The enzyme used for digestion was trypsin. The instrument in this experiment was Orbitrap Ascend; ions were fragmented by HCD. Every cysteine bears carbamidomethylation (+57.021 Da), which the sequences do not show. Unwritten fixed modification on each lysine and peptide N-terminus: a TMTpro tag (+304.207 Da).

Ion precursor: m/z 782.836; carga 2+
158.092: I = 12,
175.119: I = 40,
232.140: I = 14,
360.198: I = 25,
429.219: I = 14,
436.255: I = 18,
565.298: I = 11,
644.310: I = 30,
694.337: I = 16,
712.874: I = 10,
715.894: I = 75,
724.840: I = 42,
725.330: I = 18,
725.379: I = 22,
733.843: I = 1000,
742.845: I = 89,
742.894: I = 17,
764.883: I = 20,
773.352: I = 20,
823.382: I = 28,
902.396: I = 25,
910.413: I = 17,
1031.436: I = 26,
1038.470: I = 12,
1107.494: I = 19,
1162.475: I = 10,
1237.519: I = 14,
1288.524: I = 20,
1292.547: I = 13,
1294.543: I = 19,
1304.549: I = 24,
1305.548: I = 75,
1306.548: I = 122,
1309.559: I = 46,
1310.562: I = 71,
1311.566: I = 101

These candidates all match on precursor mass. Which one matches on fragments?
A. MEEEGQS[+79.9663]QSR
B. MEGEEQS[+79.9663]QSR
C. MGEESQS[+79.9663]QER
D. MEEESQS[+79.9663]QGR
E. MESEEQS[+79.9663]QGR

Chosen: D (MEEESQS[+79.9663]QGR). Matched b and y ions by option: 5 for A, 3 for B, 2 for C, 9 for D and 7 for E.

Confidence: 0.99
Labelled peaks: 158.092 is y1-NH3, 175.119 is y1, 232.140 is y2, 360.198 is y3, 429.219 is y4-H3PO4, 436.255 is b1, 565.298 is b2, 644.310 is y6-H3PO4, 694.337 is b3, 733.843 is precursor-H3PO4 2+, 773.352 is y7-H3PO4, 823.382 is b4, 902.396 is y8-H3PO4, 910.413 is b5, 1031.436 is y9-H3PO4, 1038.470 is b6, 1107.494 is b7-H3PO4